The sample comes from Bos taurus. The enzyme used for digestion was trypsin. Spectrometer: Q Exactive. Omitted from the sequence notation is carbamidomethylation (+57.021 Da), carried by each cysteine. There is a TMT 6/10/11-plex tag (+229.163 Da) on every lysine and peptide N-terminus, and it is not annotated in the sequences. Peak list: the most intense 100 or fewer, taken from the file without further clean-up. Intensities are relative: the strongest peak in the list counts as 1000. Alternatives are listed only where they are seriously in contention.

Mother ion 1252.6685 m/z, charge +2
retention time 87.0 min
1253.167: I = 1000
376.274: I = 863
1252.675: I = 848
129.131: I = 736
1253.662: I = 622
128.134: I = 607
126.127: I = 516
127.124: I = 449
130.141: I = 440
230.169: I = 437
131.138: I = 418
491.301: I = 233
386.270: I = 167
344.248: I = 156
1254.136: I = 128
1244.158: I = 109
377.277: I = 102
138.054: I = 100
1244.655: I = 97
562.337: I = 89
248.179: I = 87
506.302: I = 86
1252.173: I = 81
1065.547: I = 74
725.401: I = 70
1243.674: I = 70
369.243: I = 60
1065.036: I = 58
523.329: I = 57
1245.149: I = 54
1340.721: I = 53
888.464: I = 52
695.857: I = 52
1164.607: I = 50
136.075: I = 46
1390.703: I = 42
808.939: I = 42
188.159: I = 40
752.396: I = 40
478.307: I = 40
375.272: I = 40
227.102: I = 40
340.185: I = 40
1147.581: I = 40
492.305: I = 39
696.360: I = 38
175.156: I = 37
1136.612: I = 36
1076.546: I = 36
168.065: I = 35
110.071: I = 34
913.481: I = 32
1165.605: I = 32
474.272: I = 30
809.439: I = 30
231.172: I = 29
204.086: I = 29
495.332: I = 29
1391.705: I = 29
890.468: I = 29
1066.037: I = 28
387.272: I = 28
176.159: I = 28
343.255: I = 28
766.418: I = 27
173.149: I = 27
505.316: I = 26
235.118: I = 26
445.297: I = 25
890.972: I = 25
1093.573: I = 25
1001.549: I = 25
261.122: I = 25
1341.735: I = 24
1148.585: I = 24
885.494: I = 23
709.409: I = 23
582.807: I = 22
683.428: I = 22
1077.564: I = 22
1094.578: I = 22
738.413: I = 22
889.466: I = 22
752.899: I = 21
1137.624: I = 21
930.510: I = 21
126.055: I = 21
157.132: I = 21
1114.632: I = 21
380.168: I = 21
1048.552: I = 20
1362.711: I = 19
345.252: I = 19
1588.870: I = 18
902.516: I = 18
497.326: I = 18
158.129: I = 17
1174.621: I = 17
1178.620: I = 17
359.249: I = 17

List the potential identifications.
{"RHPYFYAPELLYYAN[Deamidated]K": 0.99}

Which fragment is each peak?
110.071	imm H
126.127	tag reporter
127.124	tag reporter
128.134	tag reporter
129.131	tag reporter
130.141	tag reporter
131.138	tag reporter
136.075	imm Y
227.102	internal PE
230.169	cleaved tag
231.172	cleaved tag isotope
235.118	internal HP
261.122	internal PY
340.185	internal PEL
359.249	y1-NH3
376.274	y1
377.277	y1 isotope
386.270	b1
387.272	b1 isotope
474.272	y2-NH3
491.301	y2
492.305	y2 isotope
495.332	a2
505.316	b2-H2O
506.302	b2-NH3
523.329	b2
562.337	y3
695.857	b9^2+
696.360	b9^2+ isotope
725.401	y4
752.396	b10^2+
752.899	b10^2+ isotope
766.418	b4-NH3
808.939	b11^2+
809.439	b11^2+ isotope
888.464	y5
889.466	y5 isotope
890.468	b12^2+
890.972	b12^2+ isotope
902.516	a5
913.481	b5-NH3
930.510	b5
1001.549	y6
1065.036	b15^2+
1065.547	b15^2+ isotope
1076.546	b6-NH3
1093.573	b6
1094.578	b6 isotope
1114.632	y7
1136.612	a7
1137.624	a7 isotope
1147.581	b7-NH3
1148.585	b7-NH3 isotope
1164.607	b7
1165.605	b7 isotope
1243.674	y8
1244.158	p-NH3^2+
1244.655	p-NH3^2+ isotope
1245.149	p-NH3^2+ 2nd isotope
1252.675	p^2+
1253.167	p^2+ isotope
1253.662	p^2+ 2nd isotope
1340.721	y9
1341.735	y9 isotope
1362.711	a9
1390.703	b9
1391.705	b9 isotope

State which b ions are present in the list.
b1, b2, b5, b6, b7, b9, b10, b11, b12 and b15.

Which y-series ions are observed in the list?
y1, y2, y3, y4, y5, y6, y7, y8 and y9.

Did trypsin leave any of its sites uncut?
n = 1; after R1.

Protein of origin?
Albumin (ALB, P02769), residues 168 to 183.